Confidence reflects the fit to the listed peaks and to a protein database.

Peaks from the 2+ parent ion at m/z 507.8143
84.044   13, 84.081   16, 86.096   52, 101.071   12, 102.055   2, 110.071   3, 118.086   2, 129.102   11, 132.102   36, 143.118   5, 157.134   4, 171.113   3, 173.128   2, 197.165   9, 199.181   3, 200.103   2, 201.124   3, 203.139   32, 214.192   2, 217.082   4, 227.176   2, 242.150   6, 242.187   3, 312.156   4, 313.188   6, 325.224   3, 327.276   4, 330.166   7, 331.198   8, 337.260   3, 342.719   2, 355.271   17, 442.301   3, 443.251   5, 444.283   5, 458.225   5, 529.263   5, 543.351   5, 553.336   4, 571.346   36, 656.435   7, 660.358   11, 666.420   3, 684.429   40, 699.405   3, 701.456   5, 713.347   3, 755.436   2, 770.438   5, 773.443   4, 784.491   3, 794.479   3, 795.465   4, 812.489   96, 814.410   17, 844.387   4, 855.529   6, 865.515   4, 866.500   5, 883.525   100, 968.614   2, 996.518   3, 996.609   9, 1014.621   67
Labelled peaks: imm(E-H2O) 84.044, imm(K-NH3) 84.081, imm(L/I) 86.096, imm(Q) 101.071, imm(E) 102.055, y1 132.102, internal-IS-CO 173.128, internal-II-CO 199.181, internal-QA 200.103, internal-IS 201.124, y2 203.139, a2 214.192, internal-SE 217.082, internal-II 227.176, internal-IQ 242.150, b2 242.187, internal-ISE-H2O 312.156, y3-H2O 313.188, a3 327.276, internal-ISE 330.166, y3 331.198, b3-H2O 337.260, b6++ 342.719, b3 355.271, b4 442.301, internal-IISE 443.251, y4 444.283, internal-SEIQ 458.225, a5 543.351, b5-H2O 553.336, b5 571.346, a6 656.435, y6 660.358, b6-H2O 666.420, b6 684.429, y7-H2O 755.436, y7 773.443, a7 784.491, b7-H2O 794.479, b7-NH3 795.465, b7 812.489, a8 855.529, b8-H2O 865.515, b8-NH3 866.500, b8 883.525, precursor 1014.621
Top candidate: KIISEIQAL
Est. probability: 0.99
Competing matches: none in contention
Modifications: none; Elemental formula: C46H83N11O14; Theoretical neutral mass: 1013.6121 Da; Precursor mass error: +1.9 ppm; Share of listed intensity explained: 87%; Cleavages seen: 7 of 8; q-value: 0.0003; Protein match: Nuclear receptor subfamily 2 group E member 1 (NR2E1, Q9Y466); Precursor neutral mass: 1013.614 Da; Residues the ladder does not order: K1-I2

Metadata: The origin of the sample is Homo sapiens. Conditions of this sample: run type: fraction series; strain: SK-N-MC expressing HLA-A*02:01; material: cells; health: Ewing sarcoma; treatment: untreated; extract: HLA class I peptides (bb7.2 immunoprecipitation); fraction: 3. Enzyme: none (no digestion step). The measurements were made on Orbitrap Fusion.